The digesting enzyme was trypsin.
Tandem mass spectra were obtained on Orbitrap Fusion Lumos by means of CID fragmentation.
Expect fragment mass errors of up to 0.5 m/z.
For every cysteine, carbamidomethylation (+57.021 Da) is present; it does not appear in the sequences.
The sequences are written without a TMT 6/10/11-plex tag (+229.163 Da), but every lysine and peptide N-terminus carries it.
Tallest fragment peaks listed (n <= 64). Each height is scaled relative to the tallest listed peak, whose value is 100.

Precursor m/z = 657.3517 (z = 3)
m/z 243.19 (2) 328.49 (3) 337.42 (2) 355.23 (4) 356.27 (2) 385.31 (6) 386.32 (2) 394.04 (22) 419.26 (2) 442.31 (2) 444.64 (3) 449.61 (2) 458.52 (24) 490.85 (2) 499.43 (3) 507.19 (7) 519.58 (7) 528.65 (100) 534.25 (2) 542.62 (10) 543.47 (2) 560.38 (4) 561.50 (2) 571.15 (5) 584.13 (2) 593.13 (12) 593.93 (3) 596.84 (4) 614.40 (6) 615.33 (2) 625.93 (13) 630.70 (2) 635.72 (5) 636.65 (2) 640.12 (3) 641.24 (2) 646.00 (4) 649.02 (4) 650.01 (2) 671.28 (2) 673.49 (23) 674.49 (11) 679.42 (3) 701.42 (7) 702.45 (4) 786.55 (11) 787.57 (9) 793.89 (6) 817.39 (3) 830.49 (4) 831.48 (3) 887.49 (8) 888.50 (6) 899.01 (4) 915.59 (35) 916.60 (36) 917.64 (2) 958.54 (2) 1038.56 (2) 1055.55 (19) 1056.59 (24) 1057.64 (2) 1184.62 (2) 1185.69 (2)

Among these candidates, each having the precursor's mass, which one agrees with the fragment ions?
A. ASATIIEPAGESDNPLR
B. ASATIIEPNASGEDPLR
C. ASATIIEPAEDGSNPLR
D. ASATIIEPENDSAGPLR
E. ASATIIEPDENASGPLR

The answer is A. Compare the matched b and y ions: 17 for A, 11 for B, 14 for C, 12 for D and 12 for E.

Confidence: very strong, 99%
Matched peaks: y3 at 385.31, b6++ at 394.04, b7++ at 458.52, y4 at 499.43, y10++ at 528.65, b9++ at 542.62, b4 at 560.38, y11++ at 593.13, y5 at 614.40, y5 iso1 at 615.33, b5 at 673.49, b5 iso1 at 674.49, y6 at 701.42, y6 iso1 at 702.45, b6 at 786.55, y7 at 830.49, y8 at 887.49, b7 at 915.59, y9 at 958.54, y10 at 1055.55, y11 at 1184.62